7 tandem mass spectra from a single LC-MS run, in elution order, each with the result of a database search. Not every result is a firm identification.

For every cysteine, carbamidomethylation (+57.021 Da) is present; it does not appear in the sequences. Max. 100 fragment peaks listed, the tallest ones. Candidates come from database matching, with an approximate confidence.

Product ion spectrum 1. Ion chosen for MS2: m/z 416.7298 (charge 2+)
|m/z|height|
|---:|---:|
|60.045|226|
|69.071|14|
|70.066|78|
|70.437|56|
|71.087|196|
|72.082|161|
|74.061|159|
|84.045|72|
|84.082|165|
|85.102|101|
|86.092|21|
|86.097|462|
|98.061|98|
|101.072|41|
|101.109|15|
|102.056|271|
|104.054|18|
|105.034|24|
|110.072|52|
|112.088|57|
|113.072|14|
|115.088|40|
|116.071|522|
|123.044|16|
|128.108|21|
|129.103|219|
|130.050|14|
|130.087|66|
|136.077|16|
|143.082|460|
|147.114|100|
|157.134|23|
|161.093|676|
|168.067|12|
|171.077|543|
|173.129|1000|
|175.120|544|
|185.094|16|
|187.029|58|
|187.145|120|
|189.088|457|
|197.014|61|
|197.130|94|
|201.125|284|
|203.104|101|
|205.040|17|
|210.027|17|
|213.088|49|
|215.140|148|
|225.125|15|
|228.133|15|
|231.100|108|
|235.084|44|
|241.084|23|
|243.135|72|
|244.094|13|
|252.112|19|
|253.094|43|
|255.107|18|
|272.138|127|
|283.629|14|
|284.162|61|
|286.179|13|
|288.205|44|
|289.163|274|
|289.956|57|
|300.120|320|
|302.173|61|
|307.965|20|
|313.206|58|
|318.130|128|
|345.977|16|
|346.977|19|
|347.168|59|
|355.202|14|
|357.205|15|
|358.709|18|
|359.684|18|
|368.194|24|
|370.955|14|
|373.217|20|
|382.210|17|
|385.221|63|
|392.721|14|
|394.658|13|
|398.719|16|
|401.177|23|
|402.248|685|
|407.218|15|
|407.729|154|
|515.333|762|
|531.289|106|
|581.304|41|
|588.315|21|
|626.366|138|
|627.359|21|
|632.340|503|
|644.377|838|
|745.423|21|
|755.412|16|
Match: STEIINR (90%)
Modified residues: none | Molecular formula: C34H61N11O13 | Order taken from the database: none
Peak annotations: 175.120 [y1+], 289.163 [y2+], 402.248 [y3+], 515.333 [y4+], 644.377 [y5+], 745.423 [y6+], 373.217 [y6++], 189.088 [b2+], 318.130 [b3+], 272.138 [y2-NH3+], 385.221 [y3-NH3+], 626.366 [y5-H2O+], 171.077 [b2-H2O+], 300.120 [b3-H2O+], 60.045 [a1+], 161.093 [a2+], 407.729 [prec-H2O++], 203.104 [TE-CO internal], 213.088 [TE-H2O internal], 215.140 [EI-CO internal], 225.125 [EI-H2O internal], 228.133 [IN internal], 231.100 [TE internal], 243.135 [EI internal], 74.061 [immonium T], 84.045 [immonium E-H2O], 86.097 [immonium L/I], 102.056 [immonium E], 112.088 [immonium R-NH3]

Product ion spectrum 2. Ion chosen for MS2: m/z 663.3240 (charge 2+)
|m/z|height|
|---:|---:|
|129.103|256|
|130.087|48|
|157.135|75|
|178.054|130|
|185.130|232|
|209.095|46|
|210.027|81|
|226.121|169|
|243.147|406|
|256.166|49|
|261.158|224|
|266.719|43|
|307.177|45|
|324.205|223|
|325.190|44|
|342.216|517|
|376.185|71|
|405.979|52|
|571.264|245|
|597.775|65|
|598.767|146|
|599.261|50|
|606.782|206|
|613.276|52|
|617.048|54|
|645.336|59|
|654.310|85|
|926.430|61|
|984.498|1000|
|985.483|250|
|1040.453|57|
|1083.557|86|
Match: no reliable match

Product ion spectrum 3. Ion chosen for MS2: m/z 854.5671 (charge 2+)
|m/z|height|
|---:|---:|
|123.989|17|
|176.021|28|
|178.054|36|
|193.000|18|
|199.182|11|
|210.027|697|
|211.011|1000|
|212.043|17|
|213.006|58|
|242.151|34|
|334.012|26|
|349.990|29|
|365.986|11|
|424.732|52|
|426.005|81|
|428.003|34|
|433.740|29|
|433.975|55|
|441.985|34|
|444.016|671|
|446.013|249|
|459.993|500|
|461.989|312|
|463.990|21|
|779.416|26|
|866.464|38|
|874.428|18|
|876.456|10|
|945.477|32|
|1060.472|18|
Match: unidentified

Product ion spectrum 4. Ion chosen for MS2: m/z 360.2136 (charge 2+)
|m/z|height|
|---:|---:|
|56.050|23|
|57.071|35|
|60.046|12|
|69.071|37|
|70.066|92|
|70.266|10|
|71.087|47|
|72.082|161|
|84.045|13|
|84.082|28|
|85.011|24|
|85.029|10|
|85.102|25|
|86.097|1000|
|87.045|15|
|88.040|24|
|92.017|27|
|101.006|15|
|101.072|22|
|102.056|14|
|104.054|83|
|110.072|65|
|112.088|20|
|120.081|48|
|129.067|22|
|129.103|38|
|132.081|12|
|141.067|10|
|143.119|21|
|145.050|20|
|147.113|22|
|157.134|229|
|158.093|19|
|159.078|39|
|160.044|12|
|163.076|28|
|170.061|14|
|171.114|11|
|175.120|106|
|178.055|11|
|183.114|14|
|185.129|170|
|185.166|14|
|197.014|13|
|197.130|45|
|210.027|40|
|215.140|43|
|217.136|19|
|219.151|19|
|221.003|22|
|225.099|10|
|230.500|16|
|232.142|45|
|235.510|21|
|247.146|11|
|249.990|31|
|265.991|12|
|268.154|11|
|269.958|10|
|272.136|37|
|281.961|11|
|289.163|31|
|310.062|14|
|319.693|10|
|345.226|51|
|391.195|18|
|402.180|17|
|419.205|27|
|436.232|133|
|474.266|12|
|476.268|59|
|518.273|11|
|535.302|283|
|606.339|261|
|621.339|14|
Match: IAVGGFR (20%); else LAVGGFR (20%)
Peak annotations, assuming the first: 175.120 [y1+], 436.232 [y4+], 535.302 [y5+], 268.154 [y5++], 606.339 [y6+], 185.129 [b2+], 158.093 [y1-NH3+], 419.205 [y4-NH3+], 518.273 [y5-NH3+], 157.134 [a2+], 143.119 [AV-CO internal], 171.114 [AV internal], 72.082 [immonium V], 86.097 [immonium L/I], 112.088 [immonium R-NH3], 120.081 [immonium F]

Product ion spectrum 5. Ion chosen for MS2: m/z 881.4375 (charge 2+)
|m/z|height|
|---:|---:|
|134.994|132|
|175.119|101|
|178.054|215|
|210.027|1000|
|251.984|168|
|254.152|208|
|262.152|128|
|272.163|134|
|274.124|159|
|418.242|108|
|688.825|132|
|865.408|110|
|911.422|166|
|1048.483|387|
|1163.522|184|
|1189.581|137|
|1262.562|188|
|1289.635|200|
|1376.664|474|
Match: AAMLLVDHGSYADVSGR (90%)
Modified residues: none | Molecular formula: C75H120N22O25S | Order taken from the database: A1-M3, G9-D13, V14-G16
Peak annotations: 175.119 [y1+], 418.242 [y4+], 911.422 [y9+], 1048.483 [y10+], 1163.522 [y11+], 1262.562 [y12+], 274.124 [b3+]

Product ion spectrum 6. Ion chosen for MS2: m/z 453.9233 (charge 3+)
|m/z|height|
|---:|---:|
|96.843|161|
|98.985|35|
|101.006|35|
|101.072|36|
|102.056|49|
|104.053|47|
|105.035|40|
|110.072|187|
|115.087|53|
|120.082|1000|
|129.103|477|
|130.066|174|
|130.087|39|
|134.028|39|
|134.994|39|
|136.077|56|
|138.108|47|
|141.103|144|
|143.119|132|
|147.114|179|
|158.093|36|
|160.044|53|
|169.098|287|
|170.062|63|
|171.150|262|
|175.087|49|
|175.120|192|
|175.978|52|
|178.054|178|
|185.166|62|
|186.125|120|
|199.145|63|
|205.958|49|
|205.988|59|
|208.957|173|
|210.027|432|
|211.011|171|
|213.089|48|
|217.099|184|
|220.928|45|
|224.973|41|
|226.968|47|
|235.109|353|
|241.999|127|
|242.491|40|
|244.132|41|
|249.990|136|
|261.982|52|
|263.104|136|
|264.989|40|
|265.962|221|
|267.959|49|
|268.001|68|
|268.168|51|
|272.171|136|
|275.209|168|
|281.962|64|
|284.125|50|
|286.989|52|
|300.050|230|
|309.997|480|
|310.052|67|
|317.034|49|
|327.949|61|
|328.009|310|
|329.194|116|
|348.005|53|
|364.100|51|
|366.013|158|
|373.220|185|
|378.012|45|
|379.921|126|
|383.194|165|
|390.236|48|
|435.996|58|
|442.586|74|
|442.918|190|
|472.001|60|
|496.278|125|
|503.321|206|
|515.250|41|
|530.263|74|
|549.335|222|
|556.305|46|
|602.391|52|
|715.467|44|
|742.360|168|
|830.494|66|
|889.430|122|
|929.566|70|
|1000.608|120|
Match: FDPAVDLVLDKK (75%); else FDPGIDLVLDKK (25%)
Peak annotations, assuming the first: 147.114 [y1+], 275.209 [y2+], 138.108 [y2++], 390.236 [y3+], 503.321 [y4+], 602.391 [y5+], 715.467 [y6+], 830.494 [y7+], 929.566 [y8+], 1000.608 [y9+], 549.335 [y10++], 263.104 [b2+], 530.263 [b5+], 129.103 [y1-H2O+], 130.087 [y1-NH3+], 235.109 [a2+], 268.168 [PAV internal], 284.125 [DPA internal], 383.194 [DPAV internal], 496.278 [PAVDL internal], 120.082 [immonium F]

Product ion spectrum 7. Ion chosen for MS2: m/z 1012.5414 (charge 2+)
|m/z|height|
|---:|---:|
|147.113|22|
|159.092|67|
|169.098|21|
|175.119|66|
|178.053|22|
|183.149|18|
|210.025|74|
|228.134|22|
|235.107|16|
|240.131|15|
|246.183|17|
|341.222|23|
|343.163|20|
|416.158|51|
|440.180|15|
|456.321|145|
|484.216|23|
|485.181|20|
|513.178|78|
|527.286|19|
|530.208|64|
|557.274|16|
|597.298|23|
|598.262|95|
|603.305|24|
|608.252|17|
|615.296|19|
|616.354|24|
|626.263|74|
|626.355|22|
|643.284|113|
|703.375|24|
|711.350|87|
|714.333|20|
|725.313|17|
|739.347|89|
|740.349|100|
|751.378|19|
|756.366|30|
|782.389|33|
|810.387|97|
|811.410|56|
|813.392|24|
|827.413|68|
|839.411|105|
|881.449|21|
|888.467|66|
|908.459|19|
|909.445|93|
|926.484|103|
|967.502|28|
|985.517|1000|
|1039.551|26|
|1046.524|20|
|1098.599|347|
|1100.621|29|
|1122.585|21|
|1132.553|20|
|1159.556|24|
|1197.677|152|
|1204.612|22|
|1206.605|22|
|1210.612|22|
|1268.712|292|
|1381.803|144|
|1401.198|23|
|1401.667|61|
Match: GGWDNLLAVIPGGASCPLVK (90%)
Modified residues: only the fixed ones | Molecular formula: C91H146N24O26S | Order taken from the database: G1-D4, G12-A14, P17-L18
Peak annotations: 147.113 [y1+], 246.183 [y2+], 456.321 [y4+], 616.354 [y5+], 703.375 [y6+], 888.467 [y9+], 985.517 [y10+], 1098.599 [y11+], 1197.677 [y12+], 1268.712 [y13+], 1381.803 [y14+], 416.158 [b4+], 530.208 [b5+], 643.284 [b6+], 756.366 [b7+], 827.413 [b8+], 926.484 [b9+], 1039.551 [b10+], 967.502 [y10-H2O+], 626.355 [y13-NH3++], 513.178 [b5-NH3+], 626.263 [b6-NH3+], 739.347 [b7-NH3+], 810.387 [b8-NH3+], 908.459 [b9-H2O+], 909.445 [b9-NH3+], 615.296 [a6+], 228.134 [NL internal], 341.222 [NLL internal], 343.163 [DNL internal], 159.092 [immonium W]

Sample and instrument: The protease here was trypsin. Data were collected on Q Exactive.